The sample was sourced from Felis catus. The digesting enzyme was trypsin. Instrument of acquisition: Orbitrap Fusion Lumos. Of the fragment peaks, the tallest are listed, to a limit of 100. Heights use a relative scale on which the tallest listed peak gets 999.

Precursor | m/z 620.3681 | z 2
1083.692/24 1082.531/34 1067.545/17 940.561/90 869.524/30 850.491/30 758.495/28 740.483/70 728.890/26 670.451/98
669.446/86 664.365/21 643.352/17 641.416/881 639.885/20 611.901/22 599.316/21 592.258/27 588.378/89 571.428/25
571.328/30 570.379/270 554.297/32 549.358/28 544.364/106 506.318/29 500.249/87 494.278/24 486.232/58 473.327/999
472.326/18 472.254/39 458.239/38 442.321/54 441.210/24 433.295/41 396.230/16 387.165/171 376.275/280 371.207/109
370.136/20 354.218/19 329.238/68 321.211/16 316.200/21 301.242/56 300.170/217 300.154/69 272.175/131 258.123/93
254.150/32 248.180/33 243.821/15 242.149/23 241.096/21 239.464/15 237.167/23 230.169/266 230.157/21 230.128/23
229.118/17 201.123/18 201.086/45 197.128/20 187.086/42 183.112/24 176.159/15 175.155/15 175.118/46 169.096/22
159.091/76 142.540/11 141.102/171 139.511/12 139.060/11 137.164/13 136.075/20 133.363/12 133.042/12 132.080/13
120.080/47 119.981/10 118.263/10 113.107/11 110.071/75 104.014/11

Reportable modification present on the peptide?
Affirmative: a TMT 6/10/11-plex tag on K9.

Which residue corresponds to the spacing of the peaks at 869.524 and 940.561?
Peak-to-peak difference 71.037; matches alanine (A), residue mass 71.037.

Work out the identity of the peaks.
376.275 is y1 +K(+229.16); 473.327 is y2 +P; 544.364 is y3 +A; 641.416 is y4 +P; 321.211 is y4++; 740.483 is y5 +V; 869.524 is y6 +E; 940.561 is y7 +A; 300.170 is b2 +IW; 371.207 is b3 +A; 500.249 is b4 +E; 599.316 is b5 +V; 272.175 is a2; 472.254 is a4; 141.102 is internal PA-CO; 169.096 is internal PA; 197.128 is internal VP; 201.086 is internal AE; 201.123 is internal EV-CO; 229.118 is internal EV; 230.128 is internal WA-CO; 258.123 is internal WA; 300.154 is internal AEV; 387.165 is internal WAE; 486.232 is internal WAEV; 159.091 is immonium W; 230.169 is cleaved tag

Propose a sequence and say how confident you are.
{"IWAEVPAPK(+229.16)": "very strong"}

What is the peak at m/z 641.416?
m/z 641.416 is due to y4, that is, the last 4 residues (PAPK), charge 1+.

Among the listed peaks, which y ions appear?
y1, y2, y3, y4, y5, y6 and y7.

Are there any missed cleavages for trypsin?
No missed cleavages.

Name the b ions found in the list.
b2, b3, b4 and b5.